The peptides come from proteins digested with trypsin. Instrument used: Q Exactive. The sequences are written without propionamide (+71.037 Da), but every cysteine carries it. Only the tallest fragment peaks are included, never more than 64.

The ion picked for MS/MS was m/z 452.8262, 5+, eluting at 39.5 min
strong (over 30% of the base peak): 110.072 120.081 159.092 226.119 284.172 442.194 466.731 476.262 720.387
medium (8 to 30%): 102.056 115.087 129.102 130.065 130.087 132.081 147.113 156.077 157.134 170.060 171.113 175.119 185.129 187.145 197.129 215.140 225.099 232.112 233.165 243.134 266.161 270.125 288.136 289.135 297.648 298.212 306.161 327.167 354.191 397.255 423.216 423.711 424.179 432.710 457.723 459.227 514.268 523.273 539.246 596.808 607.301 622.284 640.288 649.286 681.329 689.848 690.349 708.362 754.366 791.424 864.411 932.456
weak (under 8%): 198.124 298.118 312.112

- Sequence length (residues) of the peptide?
  It contains 18 residues.

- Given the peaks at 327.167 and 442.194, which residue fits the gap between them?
  Observed 115.027, residue mass 115.027, matched to aspartate (D).

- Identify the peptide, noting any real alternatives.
  PQTDPTLEWFLSHCHIHK
Confidence: very high

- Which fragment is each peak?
    102.056 E immonium
  110.072 H immonium
  120.081 F immonium
  129.102 y1-18
  130.087 y1-17
  147.113 y1
  159.092 W immonium
  187.145 int TL-28
  197.129 int TL-18
  198.124 a2
  215.140 int TL
  225.099 int SH
  226.119 b2
  243.134 int LE
  266.161 y2-18
  284.172 y2
  312.112 int HC
  327.167 b3
  397.255 y3
  423.216 y6^2
  424.179 b4-18
  442.194 b4
  457.723 y7-18^2
  466.731 y7^2
  514.268 y8-18^2
  523.273 y8^2
  539.246 b5
  596.808 y9^2
  622.284 b6-18
  681.329 y10-17^2
  689.848 y10^2
  690.349 y10^2+i
  708.362 y5
  754.366 y11^2
  864.411 b8-18
  932.456 y7

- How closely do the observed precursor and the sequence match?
  Calculation gives m/z 452.8252, hence an error of +2.3 ppm.

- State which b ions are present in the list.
  b2, b3, b4 and b5.